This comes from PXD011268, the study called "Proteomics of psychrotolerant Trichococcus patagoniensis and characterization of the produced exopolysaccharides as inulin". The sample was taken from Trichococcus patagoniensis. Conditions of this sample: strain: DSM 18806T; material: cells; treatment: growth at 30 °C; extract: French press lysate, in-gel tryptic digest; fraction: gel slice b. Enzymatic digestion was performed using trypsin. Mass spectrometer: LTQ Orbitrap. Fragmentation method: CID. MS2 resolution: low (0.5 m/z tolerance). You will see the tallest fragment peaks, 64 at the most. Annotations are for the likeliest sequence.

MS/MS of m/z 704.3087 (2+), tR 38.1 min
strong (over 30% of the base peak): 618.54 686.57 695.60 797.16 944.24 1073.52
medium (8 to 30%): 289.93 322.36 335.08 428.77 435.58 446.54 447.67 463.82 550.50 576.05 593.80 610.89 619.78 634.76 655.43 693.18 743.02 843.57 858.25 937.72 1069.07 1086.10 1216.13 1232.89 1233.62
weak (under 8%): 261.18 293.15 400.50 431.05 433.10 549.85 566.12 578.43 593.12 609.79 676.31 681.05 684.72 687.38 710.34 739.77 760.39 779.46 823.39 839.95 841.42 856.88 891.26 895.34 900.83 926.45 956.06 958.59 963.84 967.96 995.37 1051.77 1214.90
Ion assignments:
710.34	y5
797.16	y6 +S
944.24	y7 +F
1073.52	y8 +E
618.54	y9^2 +Y
335.08	b3 +GNY
610.89	b5 +EF
858.25	b7 +SC[+57.0215]
1086.10	b9 +DL
1233.62	b10 +F
693.18	y5-17
926.45	y7-18
593.12	b5-18
681.05	b6-17
956.06	b8-17
463.82	b4 or y7-18^2
695.60	prec-18^2
Rank 1: GNYEFSC[+57.0215]DLFR, 0.99
Calculated mass: 1406.5925 Da
Backbone bonds with an ion: 8 of 10
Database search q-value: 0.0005
Protein: Radical SAM core domain-containing protein (C8U37_1309, A0A2T5I8U1)
Protein positions: 440-450
Taxon: Trichococcus patagoniensis